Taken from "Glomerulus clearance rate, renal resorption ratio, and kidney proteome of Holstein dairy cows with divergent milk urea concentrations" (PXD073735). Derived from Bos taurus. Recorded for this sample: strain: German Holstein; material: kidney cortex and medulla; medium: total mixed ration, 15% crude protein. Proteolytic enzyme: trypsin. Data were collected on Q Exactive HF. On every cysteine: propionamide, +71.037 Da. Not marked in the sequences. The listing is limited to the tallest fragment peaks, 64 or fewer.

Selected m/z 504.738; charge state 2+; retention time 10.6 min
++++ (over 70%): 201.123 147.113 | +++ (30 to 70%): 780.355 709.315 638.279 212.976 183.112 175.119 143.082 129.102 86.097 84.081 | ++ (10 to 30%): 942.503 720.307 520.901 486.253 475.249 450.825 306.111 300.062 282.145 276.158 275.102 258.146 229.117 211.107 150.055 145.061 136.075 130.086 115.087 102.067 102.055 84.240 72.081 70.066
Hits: {"EVAAM[+31.9898]AQEK": "90%"}
Modifications: dioxidation on M5 | Formula: C40H69N11O17S | Share of listed intensity explained: 65% | Bond coverage: 6 of 8 | Organism: Bos taurus | Precursor neutral mass: 1007.461 Da | Residues the ladder does not order: E1-V2, A6-Q7
Identified fragments: [(201.123, "a2"), (147.113, "y1"), (129.102, "y1-H2O"), (780.355, "y7"), (638.279, "y5"), (84.081, "imm(K-NH3)"), (143.082, "AA internal"), (709.315, "y6"), (211.107, "b2-H2O"), (258.146, "y2-H2O"), (306.111, "AAM[+31.9898] internal"), (72.081, "imm(V)"), (475.249, "y4"), (282.145, "b3-H2O"), (102.055, "a1"), (229.117, "b2"), (115.087, "AA-CO internal"), (130.086, "y1-NH3"), (276.158, "y2")]